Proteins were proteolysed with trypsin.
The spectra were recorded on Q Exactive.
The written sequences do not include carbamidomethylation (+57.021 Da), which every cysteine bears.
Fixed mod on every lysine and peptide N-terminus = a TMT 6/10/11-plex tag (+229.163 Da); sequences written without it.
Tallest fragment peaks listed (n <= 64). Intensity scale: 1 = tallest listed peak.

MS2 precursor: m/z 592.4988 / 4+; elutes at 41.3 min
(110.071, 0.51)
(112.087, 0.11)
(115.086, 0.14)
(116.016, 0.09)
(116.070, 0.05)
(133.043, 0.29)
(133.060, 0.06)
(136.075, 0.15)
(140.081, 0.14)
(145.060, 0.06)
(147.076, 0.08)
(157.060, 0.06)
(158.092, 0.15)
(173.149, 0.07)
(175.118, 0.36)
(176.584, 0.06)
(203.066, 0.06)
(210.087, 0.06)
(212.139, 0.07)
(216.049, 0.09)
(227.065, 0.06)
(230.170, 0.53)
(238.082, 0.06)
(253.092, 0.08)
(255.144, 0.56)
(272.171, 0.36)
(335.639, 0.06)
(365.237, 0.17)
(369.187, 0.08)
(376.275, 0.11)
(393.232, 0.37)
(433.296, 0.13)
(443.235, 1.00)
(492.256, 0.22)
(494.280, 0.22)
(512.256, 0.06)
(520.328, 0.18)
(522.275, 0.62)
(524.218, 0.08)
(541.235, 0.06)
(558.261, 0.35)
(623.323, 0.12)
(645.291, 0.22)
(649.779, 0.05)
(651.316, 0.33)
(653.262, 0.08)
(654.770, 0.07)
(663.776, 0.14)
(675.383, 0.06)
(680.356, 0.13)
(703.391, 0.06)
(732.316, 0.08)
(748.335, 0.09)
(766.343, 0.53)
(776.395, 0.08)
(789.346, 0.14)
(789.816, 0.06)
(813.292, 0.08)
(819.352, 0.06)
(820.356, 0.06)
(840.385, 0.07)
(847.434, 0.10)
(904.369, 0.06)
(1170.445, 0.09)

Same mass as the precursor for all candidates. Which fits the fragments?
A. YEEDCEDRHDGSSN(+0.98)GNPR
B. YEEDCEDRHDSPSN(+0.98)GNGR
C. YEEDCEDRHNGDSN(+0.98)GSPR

A

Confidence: 98%
Peak annotations:
m/z 110.071: H immonium
m/z 112.087: R-NH3 immonium
m/z 133.043: C(cam) immonium
m/z 136.075: Y immonium
m/z 145.060: internal GS
m/z 158.092: y1-NH3
m/z 175.118: y1
m/z 203.066: internal SN(+0.98)
m/z 230.170: tag ion
m/z 253.092: internal HD
m/z 255.144: y2-NH3
m/z 272.171: y2
m/z 365.237: a1
m/z 369.187: y3-NH3
m/z 393.232: b1
m/z 443.235: y4
m/z 494.280: a2
m/z 522.275: b2
m/z 524.218: internal DRHD
m/z 541.235: y5-NH3
m/z 558.261: y5
m/z 623.323: a3
m/z 645.291: y6
m/z 651.316: b3
m/z 654.770: b8-H2O++
m/z 663.776: b8++
m/z 748.335: b4-H2O
m/z 766.343: b4
m/z 789.346: y8
m/z 789.816: b10++
m/z 904.369: y9
m/z 1170.445: b7